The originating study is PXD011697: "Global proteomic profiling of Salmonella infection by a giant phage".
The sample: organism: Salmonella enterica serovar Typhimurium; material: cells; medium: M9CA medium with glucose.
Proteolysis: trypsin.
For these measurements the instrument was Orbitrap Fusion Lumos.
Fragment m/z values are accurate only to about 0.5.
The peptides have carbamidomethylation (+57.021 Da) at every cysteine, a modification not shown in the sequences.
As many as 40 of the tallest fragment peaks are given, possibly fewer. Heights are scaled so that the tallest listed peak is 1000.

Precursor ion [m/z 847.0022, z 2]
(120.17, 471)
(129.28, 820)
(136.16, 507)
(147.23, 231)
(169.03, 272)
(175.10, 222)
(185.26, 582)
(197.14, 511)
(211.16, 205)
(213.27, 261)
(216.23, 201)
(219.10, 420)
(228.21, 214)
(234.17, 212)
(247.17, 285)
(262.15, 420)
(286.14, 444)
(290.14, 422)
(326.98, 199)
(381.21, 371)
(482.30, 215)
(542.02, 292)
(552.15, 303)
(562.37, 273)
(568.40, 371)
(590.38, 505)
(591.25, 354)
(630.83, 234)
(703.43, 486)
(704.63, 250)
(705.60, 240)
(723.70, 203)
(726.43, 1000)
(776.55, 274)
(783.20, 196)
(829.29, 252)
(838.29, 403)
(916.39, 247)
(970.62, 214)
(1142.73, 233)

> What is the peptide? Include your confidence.
KLPVIATGHLTTVGASK [0.99]

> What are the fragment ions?
147.23	y(1)
216.23	y(2)-H2O
234.17	y(2)
562.37	y(6)
723.70	b(7)
726.43	y(15)²⁺
776.55	y(8)
783.20	y(16)²⁺
838.29	precursor-H2O²⁺
970.62	y(10)
1142.73	y(12)

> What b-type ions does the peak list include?
b7.